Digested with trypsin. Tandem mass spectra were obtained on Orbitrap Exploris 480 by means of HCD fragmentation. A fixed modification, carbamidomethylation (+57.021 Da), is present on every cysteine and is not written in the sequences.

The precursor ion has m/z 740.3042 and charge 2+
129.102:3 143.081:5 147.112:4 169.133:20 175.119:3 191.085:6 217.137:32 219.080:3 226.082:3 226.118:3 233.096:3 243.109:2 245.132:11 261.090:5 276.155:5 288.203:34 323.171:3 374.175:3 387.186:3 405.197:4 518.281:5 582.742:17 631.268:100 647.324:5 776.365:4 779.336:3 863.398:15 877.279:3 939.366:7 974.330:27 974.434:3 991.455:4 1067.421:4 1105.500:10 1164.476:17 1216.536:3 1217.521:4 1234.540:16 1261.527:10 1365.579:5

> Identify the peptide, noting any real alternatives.
SMPPQCSCEDIR
Confidence: 99%

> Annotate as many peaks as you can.
y1 175.119, y2 288.203, y6 779.336, y7 939.366, y8 1067.421, y9 1164.476, y9^2 582.742, y10 1261.527, y10^2 631.268, b2 219.080, a2 191.085, int(PQ) 226.118, int(PPQ) 323.171
Apparently also in the isolation window: IMENQSEELEEK/2 at m/z 739.84, with y1 147.112, b2 245.132, y2 276.155, b3 374.175, y3 405.197, y4 518.281, y5 647.324, y6 776.365, y7 863.398, y8 991.455, y9 1105.500, y10 1234.540, y11 1365.579